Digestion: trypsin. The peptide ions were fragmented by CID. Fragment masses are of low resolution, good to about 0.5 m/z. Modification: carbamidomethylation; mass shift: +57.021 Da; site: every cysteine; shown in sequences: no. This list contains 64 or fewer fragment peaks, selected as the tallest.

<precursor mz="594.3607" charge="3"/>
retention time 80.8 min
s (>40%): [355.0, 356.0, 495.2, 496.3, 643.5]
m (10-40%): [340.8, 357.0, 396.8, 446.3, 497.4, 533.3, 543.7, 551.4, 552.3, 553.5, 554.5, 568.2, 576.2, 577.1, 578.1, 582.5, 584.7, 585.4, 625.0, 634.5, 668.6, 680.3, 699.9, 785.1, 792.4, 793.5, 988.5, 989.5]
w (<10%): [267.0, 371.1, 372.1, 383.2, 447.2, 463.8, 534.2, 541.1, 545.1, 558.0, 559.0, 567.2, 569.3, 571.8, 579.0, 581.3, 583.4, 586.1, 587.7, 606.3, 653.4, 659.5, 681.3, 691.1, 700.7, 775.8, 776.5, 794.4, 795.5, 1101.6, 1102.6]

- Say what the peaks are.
  340.8  y(6)++
383.2  b(4)+
396.8  b(8)++
446.3  y(4)+
447.2  y(4)+ M+1
495.2  y(9)++
496.3  b(5)+
497.4  b(5)+ M+1
533.3  y(5)+
534.2  y(5)+ M+1
551.4  b(11)++
625.0  b(12)++
634.5  y(12)-H2O++
643.5  y(12)++
659.5  b(13)-H2O++
668.6  b(13)++
680.3  y(6)+
681.3  y(6)+ M+1
699.9  y(13)++
785.1  y(15)++
792.4  b(8)+
793.5  y(7)+
794.4  y(7)+ M+1
988.5  b(10)+
989.5  y(9)+
1101.6  b(11)+
1102.6  b(11)+ M+1

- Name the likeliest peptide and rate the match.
  VLGIIPQAPVLFSGTIR
Probability correct: 99%